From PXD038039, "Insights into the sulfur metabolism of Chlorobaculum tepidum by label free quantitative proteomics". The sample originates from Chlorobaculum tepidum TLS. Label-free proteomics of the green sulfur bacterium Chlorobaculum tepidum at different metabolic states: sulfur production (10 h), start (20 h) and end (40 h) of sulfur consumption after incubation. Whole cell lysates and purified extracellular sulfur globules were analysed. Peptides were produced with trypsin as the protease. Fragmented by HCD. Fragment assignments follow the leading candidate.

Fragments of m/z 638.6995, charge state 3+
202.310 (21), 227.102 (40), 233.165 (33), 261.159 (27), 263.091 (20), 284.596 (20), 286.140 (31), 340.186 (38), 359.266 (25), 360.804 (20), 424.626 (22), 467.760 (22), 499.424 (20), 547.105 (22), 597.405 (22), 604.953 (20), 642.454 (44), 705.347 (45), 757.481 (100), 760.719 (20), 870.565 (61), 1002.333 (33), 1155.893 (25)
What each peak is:
* 757.481 = y7
* 870.565 = y8
* 705.347 = b6
* 642.454 = y6
* 227.102 = PE internal
* 340.186 = PEI internal
* 233.165 = a2
* 286.140 = LDG internal
* 261.159 = b2
* 359.266 = y3
Interpretation: LFESEVPEILDGLIVIK
Chance of being right: 90%
Modified residues: none
Precursor error: +0.3 ppm
Share of listed intensity explained: 61%
Cleavages seen: 6 of 16
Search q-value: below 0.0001
Taxon: Chlorobaculum tepidum
Measured neutral mass: 1913.077 Da
Residues the ladder does not order: L1-F2, E3-V6, P7-I9, G12-I14, V15-K17